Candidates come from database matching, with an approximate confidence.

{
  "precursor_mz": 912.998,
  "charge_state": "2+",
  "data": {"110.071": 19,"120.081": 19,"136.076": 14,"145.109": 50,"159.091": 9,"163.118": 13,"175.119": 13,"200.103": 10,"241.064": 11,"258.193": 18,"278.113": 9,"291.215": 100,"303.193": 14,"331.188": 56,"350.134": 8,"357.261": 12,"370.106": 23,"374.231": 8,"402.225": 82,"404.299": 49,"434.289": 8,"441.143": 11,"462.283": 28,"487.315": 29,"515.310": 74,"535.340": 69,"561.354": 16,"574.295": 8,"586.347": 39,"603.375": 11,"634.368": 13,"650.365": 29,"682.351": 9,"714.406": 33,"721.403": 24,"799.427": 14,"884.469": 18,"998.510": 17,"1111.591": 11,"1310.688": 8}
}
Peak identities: y1 at 291.22; b2 at 402.23; b3 at 515.31; y3 at 535.34; b1 at 331.19; tag ion at 145.11; y2 at 404.30; b4 at 586.35; b5 at 714.41; y4 at 650.37; a3 at 487.32; y5 at 721.40; y6 at 884.47; y7 at 998.51; immonium Y at 136.08; a1 at 303.19; y8 at 1111.59; int(AQ) at 200.10; immonium W at 159.09; int(NY) at 278.11; a2 at 374.23; y10 at 1310.69; int(YAD) at 350.13
Proposed peptides:
1. [+144.1021]-WAIAQLNYADMLK[+144.1021] [confident]
Mods: an iTRAQ 4-plex tag on the N-terminus and an iTRAQ 4-plex tag on K13
Matched intensity: 76%
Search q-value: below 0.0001
Protein match: Cytoplasmic dynein 1 heavy chain 1 (Dync1h1, Q9JHU4)
Location: 3393-3405
Neutral mass: 1823.981 Da
Order taken from the database: none

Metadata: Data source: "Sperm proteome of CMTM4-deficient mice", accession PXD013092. Sample from Mus musculus. Conditions of this sample: material: sperm; itraq mix: Cmtm4 knockout and wild type. Digestion of the proteins employed trypsin. MS/MS acquired on Q Exactive.